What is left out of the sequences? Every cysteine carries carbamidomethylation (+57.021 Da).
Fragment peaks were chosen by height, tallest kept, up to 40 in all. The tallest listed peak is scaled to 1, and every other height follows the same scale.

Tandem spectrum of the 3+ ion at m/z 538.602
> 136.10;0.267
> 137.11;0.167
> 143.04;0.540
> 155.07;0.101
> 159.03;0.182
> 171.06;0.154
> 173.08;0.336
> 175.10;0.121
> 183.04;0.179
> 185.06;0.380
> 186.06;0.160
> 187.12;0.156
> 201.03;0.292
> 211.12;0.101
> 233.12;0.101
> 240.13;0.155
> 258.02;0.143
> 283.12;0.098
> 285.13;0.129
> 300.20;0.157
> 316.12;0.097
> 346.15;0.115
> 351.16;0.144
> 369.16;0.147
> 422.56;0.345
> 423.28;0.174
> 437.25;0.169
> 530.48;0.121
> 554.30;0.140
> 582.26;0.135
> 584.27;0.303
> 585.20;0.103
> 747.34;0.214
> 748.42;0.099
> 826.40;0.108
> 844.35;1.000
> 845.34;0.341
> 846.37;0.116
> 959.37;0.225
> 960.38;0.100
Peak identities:
mz,ion
844.35,y6
143.04,a2
185.06,y1
422.56,y6²⁺
845.34,y6 M+1
584.27,y4
136.10,immonium Y
959.37,y7
747.34,y5
437.25,y3 or b5-H2O
300.20,y2
171.06,b2
826.40,y6-H2O
585.20,y4 M+1
960.38,y7 M+1
748.42,y5 M+1
283.12,y2-NH3
Assignment: AVQGVTVDPYFHDR[+10.0083], probability 99%
Modifications: a heavy SILAC label on R14
Calculated mass: 1612.7873 Da
Intensity explained: 57%
Precursor neutral mass: 1612.784 Da

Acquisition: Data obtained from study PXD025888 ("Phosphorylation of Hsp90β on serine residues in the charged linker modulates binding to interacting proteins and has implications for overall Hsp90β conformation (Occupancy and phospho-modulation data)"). Source species: Homo sapiens. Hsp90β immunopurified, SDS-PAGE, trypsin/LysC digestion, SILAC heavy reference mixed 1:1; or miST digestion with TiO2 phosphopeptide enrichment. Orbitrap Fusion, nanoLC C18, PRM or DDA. The instrument was Orbitrap Fusion. Expect fragment mass errors of up to 0.5 m/z.